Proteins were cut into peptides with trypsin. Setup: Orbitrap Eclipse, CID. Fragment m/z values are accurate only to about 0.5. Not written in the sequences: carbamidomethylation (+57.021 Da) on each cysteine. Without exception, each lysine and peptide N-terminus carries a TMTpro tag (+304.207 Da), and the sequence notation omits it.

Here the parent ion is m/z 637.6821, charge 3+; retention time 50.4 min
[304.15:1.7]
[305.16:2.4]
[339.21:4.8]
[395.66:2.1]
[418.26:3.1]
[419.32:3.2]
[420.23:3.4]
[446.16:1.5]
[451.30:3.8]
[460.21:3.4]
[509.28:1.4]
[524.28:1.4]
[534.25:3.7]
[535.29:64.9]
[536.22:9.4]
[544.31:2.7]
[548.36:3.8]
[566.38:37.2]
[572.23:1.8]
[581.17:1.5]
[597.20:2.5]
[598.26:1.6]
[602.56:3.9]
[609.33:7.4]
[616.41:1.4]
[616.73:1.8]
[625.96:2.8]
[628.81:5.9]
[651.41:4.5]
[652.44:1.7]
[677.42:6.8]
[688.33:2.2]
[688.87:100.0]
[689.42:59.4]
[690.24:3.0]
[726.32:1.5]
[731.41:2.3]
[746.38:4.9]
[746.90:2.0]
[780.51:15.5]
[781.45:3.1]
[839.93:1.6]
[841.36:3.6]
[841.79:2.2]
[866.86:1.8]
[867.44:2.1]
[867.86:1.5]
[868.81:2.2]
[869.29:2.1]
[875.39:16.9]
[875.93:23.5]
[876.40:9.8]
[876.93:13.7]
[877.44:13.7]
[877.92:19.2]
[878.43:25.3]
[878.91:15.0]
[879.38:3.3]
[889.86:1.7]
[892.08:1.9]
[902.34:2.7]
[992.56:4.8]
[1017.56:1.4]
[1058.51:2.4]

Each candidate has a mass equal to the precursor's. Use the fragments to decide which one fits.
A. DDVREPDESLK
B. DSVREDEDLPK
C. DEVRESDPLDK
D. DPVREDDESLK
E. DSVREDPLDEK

Selected: A, DDVREPDESLK.

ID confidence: 0.99
Annotation:
m/z 420.23: b1
m/z 451.30: y1
m/z 460.21: b5(2+)
m/z 535.29: b2
m/z 536.22: b2+i
m/z 566.38: b7(2+)
m/z 651.41: y3
m/z 652.44: y3+i
m/z 688.87: y9(2+)
m/z 746.38: y10(2+)
m/z 780.51: y4
m/z 781.45: y4+i
m/z 877.44: y5-H2O
m/z 878.43: y5-NH3
m/z 992.56: y6